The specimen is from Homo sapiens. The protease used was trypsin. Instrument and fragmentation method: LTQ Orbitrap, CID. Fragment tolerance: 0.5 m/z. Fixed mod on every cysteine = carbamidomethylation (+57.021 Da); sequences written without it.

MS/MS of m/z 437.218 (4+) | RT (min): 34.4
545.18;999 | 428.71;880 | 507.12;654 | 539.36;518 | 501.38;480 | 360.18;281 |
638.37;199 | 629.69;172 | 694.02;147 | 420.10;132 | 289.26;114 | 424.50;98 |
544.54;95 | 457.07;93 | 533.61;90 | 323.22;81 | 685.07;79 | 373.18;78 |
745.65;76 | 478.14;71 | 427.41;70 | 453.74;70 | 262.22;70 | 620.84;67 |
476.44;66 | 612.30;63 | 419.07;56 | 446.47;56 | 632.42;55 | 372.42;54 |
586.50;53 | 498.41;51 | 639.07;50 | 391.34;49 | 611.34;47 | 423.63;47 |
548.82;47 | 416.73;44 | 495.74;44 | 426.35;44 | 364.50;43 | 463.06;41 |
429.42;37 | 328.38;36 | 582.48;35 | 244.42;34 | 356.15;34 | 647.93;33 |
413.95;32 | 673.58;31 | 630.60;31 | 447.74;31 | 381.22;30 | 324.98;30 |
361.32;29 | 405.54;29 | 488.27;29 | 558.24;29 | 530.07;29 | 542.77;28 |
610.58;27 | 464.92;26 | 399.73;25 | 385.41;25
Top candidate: LNSHMN[Ammonia-loss]ALHLGSQANR
ID confidence: about even, 60%
Runners-up: LN[Ammonia-loss]SHMNALHLGSQANR (less likely, 15%)
Positional isomers that this scan does not fully resolve.
Matched peaks for the leading candidate: 289.26: y(2); 360.18: y(3); 361.32: y(3) iso1; 488.27: y(4); 501.38: b(9)++; 507.12: y(14)+++; 545.18: y(15)+++; 629.69: b(12)++; 632.42: y(6); 694.02: b(13)++